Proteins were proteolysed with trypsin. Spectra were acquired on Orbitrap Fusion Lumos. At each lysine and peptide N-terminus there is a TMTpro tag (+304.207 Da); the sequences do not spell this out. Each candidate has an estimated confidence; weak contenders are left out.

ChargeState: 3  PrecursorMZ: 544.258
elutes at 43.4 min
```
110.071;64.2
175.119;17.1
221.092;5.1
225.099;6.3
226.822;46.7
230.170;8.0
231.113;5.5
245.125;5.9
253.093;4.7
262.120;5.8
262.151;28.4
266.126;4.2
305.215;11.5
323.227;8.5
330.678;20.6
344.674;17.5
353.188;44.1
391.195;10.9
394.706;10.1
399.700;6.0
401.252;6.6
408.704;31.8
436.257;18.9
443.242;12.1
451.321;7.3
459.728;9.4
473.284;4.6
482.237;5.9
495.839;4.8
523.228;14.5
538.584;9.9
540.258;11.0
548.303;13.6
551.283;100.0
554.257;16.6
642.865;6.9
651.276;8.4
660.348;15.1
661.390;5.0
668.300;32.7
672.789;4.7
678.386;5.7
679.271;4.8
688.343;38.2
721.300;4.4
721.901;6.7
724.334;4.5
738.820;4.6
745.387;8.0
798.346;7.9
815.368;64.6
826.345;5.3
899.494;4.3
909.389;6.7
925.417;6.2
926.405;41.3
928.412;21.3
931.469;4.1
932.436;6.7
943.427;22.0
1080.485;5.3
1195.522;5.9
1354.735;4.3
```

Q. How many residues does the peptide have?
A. It has 10 residues.

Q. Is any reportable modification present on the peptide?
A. The answer is no.

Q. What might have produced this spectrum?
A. MDHQFNYESR
Estimated confidence: very strong, 99%

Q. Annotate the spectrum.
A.
* 551.283 = b2
* 815.368 = y6
* 110.071 = imm(H)
* 926.405 = y7-17
* 688.343 = b3
* 668.300 = y5
* 408.704 = b4^2+
* 262.151 = y2
* 943.427 = y7
* 436.257 = b1
* 344.674 = b3^2+
* 175.119 = y1
* 554.257 = y4
* 660.348 = a3
* 305.215 = whole tag
* 391.195 = y3
* 538.584 = p-17^3+
* 651.276 = y5-17
* 798.346 = y6-17
* 225.099 = int. DH-28
* 925.417 = y7-18
* 399.700 = b4-18^2+
* 245.125 = y2-17
* 1195.522 = y9
* 482.237 = b5^2+
* 262.120 = int. FN
* 1080.485 = y8
* 253.093 = int. DH
* 266.126 = int. HQ